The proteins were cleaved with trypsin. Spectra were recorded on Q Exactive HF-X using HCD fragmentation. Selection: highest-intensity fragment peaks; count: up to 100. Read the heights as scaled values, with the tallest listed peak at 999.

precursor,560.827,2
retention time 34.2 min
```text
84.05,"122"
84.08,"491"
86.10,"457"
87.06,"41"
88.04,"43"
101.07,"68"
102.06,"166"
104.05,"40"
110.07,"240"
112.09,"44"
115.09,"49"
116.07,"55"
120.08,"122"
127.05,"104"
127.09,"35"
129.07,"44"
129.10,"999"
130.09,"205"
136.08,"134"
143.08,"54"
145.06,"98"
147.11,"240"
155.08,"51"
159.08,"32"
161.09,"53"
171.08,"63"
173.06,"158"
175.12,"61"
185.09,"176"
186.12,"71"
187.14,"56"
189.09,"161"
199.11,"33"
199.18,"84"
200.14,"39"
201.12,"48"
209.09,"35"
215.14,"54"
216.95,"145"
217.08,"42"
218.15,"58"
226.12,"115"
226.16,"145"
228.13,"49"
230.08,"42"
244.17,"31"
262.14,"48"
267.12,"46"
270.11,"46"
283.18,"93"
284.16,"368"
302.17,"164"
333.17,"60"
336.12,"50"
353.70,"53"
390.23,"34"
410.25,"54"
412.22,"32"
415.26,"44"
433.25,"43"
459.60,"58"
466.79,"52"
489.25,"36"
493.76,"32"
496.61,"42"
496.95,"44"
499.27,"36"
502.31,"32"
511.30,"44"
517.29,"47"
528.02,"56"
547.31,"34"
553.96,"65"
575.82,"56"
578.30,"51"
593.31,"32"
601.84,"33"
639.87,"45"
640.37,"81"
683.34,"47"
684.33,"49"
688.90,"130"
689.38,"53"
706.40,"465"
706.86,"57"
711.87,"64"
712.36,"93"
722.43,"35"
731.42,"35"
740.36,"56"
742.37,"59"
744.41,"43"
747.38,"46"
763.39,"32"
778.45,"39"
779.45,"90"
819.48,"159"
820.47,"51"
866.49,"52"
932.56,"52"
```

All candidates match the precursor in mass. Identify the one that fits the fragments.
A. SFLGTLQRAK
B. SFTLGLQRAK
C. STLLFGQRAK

C, peptide STLLFGQRAK.

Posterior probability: 0.99
Peaks accounted for: 147.11 = y1 | 218.15 = y2 | 502.31 = y4 | 706.40 = y6 | 353.70 = y6++ | 819.48 = y7 | 410.25 = y7++ | 932.56 = y8 | 466.79 = y8++ | 189.09 = b2 | 302.17 = b3 | 415.26 = b4 | 129.10 = y1-H2O | 130.09 = y1-NH3 | 200.14 = y2-H2O | 201.12 = y2-NH3 | 171.08 = b2-H2O | 284.16 = b3-H2O | 161.09 = a2 | 84.05 = immonium Q-NH3 | 84.08 = immonium K-NH3 | 86.10 = immonium L/I | 101.07 = immonium Q | 112.09 = immonium R-NH3 | 120.08 = immonium F